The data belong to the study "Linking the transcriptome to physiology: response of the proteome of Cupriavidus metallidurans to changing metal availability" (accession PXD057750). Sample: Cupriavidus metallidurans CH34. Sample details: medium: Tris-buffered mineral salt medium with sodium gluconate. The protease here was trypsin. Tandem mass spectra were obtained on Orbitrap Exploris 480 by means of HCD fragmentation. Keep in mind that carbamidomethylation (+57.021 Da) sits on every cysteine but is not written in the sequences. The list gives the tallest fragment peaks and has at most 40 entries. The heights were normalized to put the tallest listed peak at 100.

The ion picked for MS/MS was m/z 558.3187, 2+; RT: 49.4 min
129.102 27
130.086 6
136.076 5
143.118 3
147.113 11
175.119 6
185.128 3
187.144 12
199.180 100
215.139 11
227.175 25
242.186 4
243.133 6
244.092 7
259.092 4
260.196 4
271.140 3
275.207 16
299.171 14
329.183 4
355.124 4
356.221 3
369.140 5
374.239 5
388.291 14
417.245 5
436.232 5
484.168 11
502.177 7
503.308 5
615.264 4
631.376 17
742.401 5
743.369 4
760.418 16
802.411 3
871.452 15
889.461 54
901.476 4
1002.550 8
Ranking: {"LIEEGADIKK": 0.99}
Elemental formula: C49H86N12O17
Bond coverage: 7 of 9
Source protein: Succinate--CoA ligase [ADP-forming] subunit beta (sucC, Q1LR71)
Organism: Cupriavidus metallidurans
Observed mass: 1114.623 Da
Specificity: one end was not made by the enzyme
Order not fixed by the main ion series: G5-D7
Identified fragments: 147.113 is y1+ | 275.207 is y2+ | 388.291 is y3+ | 631.376 is y6+ | 760.418 is y7+ | 889.461 is y8+ | 1002.550 is y9+ | 227.175 is b2+ | 356.221 is b3+ | 129.102 is y1-H2O+ | 130.086 is y1-NH3+ | 742.401 is y7-H2O+ | 871.452 is y8-H2O+ | 436.232 is y8-H2O++ | 199.180 is a2+ | 215.139 is internal-IE-CO | 242.186 is internal-IK | 243.133 is internal-IE | 244.092 is internal-GAD | 259.092 is internal-EE